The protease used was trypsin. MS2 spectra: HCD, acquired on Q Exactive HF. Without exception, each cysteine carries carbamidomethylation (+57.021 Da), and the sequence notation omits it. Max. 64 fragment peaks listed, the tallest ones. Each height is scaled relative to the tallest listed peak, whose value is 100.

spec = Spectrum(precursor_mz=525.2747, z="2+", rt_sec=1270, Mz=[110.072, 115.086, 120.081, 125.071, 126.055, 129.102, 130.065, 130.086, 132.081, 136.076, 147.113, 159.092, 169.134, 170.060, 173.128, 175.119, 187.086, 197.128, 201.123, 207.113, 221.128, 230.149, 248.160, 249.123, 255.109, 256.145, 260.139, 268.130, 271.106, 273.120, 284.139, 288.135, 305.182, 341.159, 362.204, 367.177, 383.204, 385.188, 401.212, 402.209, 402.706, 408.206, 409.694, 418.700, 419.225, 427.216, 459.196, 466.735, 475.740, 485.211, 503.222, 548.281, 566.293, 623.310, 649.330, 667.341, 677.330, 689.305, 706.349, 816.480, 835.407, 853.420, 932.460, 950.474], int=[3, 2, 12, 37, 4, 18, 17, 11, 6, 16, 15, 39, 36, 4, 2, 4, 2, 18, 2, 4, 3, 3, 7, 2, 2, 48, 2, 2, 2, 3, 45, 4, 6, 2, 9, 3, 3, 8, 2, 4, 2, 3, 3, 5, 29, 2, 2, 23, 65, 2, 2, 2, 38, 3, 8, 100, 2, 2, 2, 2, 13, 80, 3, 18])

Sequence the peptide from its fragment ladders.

The precursor has m/z 525.2747 and charge 2+, which gives a neutral mass of 1048.535 Da.

Starting from water plus a proton (19.018), the y series reads from the C-terminus:
y1 147.113: +128.095 = K
y2 248.160: +101.047 = T
y3 305.182: +57.022 = G
y4 362.204: +57.022 = G
y5 419.225: +57.021 = G
y6 566.293: +147.068 = F
y7 667.341: +101.048 = T
y8 853.420: +186.079 = W
y9 950.474: +97.054 = P
Delta mass, final y ion to intact peptide (MH+): 99.07 = V

For the b series, read from the N-terminus and start from a proton (1.007):
b2 197.128: +196.121 = possibly P + V
b3 383.204: +186.076 = W

The matching peptide is VPWTFGGGTK; 1048.534 Da is its calculated mass.

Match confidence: secure, 99%
Peak labels: 120.081 (F immonium), 129.102 (y1-H2O), 130.086 (y1-NH3), 147.113 (y1), 159.092 (W immonium), 169.134 (a2), 197.128 (b2), 221.128 (int TF-CO), 230.149 (y2-H2O), 248.160 (y2), 249.123 (int TF), 256.145 (int PW-CO), 260.139 (int WT-CO), 273.120 (int GGGT), 284.139 (int PW), 288.135 (int WT), 305.182 (y3), 362.204 (y4), 367.177 (int PWT-H2O), 383.204 (b3), 385.188 (int PWT), 401.212 (y5-H2O), 418.700 (y8-NH3++), 419.225 (y5), 427.216 (y8++), 466.735 (y9-H2O++), 475.740 (y9++), 548.281 (y6-H2O), 566.293 (y6), 649.330 (y7-H2O), 667.341 (y7), 835.407 (y8-H2O), 853.420 (y8), 932.460 (y9-H2O), 950.474 (y9)